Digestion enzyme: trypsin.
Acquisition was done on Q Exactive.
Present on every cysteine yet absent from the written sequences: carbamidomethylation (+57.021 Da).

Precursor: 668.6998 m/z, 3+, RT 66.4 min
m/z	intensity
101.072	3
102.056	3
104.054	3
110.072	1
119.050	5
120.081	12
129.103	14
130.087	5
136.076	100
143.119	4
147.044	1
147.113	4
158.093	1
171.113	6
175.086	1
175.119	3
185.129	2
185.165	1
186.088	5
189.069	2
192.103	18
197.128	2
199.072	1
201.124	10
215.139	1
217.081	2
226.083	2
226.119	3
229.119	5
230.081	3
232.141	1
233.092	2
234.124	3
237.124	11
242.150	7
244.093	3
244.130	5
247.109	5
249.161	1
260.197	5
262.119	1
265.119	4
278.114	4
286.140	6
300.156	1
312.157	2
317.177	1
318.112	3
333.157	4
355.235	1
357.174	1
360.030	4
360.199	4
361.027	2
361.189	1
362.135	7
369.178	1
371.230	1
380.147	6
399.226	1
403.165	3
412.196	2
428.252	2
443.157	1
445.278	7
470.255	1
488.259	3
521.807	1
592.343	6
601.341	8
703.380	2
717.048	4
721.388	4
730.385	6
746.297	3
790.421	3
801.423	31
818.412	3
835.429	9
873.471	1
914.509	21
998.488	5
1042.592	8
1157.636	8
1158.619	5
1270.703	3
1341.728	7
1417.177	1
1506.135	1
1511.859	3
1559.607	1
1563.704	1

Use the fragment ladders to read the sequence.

The precursor at m/z 668.6998, charge 3+, has a neutral mass of 2003.078 Da.

Series: y; read from: C-terminus; start: water plus a proton (19.018):
y1 175.119: +156.101 = R
y2 232.141: +57.022 = G
y3 360.199: +128.058 = Q
y4 488.259: +128.060 = Q
y5 601.341: +113.082 = L/I
y6 730.385: +129.044 = E
y7 801.423: +71.038 = A
y8 914.509: +113.086 = L/I
y9 1042.592: +128.083 = K
y10 1157.636: +115.044 = D
y11 1270.703: +113.067 = L/I
y 1511.859: +241.156 = a gap, perhaps L/I + Q
What remains between the final y ion and the whole peptide (MH+)? 492.23 = an open gap

b series read N-terminus first; origin at a proton (1.007):
b2 265.119: +264.112 = a gap, perhaps T + Y
b3 380.147: +115.028 = D

Between the cleavages of b 380.147 and y 1511.859, by the precursor mass: 113.09 = L/I

Combined: [264.112 Da]DL[241.156 Da]LDKLAELQQGR. These steps give only the mass of each gap. L stands for leucine or isoleucine, which have the same mass.

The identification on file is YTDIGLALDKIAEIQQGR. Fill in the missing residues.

264.112: YT, 264.111 by calculation
241.156: GLA, 241.143 by calculation
The whole peptide comes to 2003.069 Da, against 2003.078 measured.

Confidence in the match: 0.99
Peaks accounted for: 175.12 [y_1 +R], 232.14 [y_2 +G], 360.20 [y_3 +Q], 488.26 [y_4 +Q], 601.34 [y_5 +I], 730.39 [y_6 +E], 801.42 [y_7 +A], 914.51 [y_8 +I], 1042.59 [y_9 +K], 521.81 [y_9++], 1157.64 [y_10 +D], 1270.70 [y_11 +L], 1511.86 [y_14 +GLA], 265.12 [b_2 +YT], 380.15 [b_3 +D], 158.09 [y_1-NH3], 247.11 [b_2-H2O], 362.14 [b_3-H2O], 237.12 [a_2], 143.12 [internal IG-CO], 171.11 [internal IG], 185.13 [internal LA], 186.09 [internal QG], 199.07 [internal TD-H2O], 201.12 [internal DI-CO], 217.08 [internal TD], 229.12 [internal DI], 242.15 [internal IQ], 244.13 [internal DK], 286.14 [internal DIG], 300.16 [internal ALD], 355.24 [internal IGLA], 399.23 [internal DIGL], 428.25 [internal ALDK], 101.07 [imm(Q)], 102.06 [imm(E)], 136.08 [imm(Y)]